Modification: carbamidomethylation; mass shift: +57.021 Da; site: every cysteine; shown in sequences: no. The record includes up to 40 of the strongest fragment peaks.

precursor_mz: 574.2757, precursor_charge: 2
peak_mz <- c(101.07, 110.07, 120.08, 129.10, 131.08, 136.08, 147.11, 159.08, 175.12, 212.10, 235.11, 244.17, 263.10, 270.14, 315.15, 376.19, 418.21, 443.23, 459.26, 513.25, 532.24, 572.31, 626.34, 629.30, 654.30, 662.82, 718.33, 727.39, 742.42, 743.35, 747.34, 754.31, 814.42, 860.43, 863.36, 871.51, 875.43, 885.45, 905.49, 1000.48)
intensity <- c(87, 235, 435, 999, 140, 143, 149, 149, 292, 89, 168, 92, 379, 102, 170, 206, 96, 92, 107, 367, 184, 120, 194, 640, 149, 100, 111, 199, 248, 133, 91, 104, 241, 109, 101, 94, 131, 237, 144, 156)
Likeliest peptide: FDASTLHSNR, probability 99%
Modified residues: none | Formula: C48H74N16O17 | Calculated mass: 1146.5418 Da | Bond coverage: 8 of 9 | Protein match: HP domain-containing protein (DPMN_188841, A0A9D4IBQ5) | Protein positions: 402-411 | Observed mass: 1146.537 Da | Residues whose order the peaks leave open: S8-N9
Ions assigned:
110.07 Imm-H
120.08 Imm-F
131.08 internal AS-CO
159.08 internal AS
175.12 y1
235.11 a2
263.10 b2
376.19 y3
443.23 y8²⁺
513.25 y4
626.34 y5
727.39 y6
814.42 y7
885.45 y8
1000.48 y9

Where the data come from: Taxonomy: Dreissena rostriformis bugensis. Conditions of this sample: material: digestive gland. Digestion of the proteins employed trypsin. Instrument of acquisition: Q Exactive HF-X.